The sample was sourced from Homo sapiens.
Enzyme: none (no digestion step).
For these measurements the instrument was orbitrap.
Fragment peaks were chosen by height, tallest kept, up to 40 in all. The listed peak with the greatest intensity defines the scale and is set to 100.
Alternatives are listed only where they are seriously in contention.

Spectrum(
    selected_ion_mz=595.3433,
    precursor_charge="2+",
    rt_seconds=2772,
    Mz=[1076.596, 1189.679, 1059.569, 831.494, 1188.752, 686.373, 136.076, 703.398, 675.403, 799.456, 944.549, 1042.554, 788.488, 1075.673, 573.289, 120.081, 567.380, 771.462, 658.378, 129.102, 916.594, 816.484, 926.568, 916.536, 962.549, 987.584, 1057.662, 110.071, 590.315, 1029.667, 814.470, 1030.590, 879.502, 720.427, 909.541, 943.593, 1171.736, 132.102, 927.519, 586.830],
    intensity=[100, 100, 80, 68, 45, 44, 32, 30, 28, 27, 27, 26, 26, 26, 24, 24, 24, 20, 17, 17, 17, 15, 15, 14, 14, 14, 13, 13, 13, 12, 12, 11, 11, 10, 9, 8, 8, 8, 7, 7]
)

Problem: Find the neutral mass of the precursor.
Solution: (m/z − 1.00728) × 2 = 1188.672 Da.

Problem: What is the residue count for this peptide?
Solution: Residues: 9.

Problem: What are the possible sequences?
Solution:
1. RRNYIIQNI (prob. 0.99)

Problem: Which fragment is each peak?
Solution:
- 132.102: y(1)
- 590.315: b(4)
- 703.398: b(5)
- 816.484: b(6)
- 944.549: b(7)
- 573.289: b(4)-NH3
- 686.373: b(5)-NH3
- 799.456: b(6)-NH3
- 927.519: b(7)-NH3
- 675.403: a(5)
- 788.488: a(6)
- 586.830: p-NH3^2
- 1189.679: p
- 136.076: immonium Y

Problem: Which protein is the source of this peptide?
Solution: Testis-specific Y-encoded-like protein 1 (TSPYL1, Q9H0U9), residues 267 to 275.

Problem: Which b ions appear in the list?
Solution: b4, b5, b6 and b7.

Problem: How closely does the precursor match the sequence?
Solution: Error -0.6 ppm vs. calculated m/z 595.3436.

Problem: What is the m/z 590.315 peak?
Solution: The m/z 590.315 peak is b(4), meaning the first 4 residues (RRNY), charge 1+.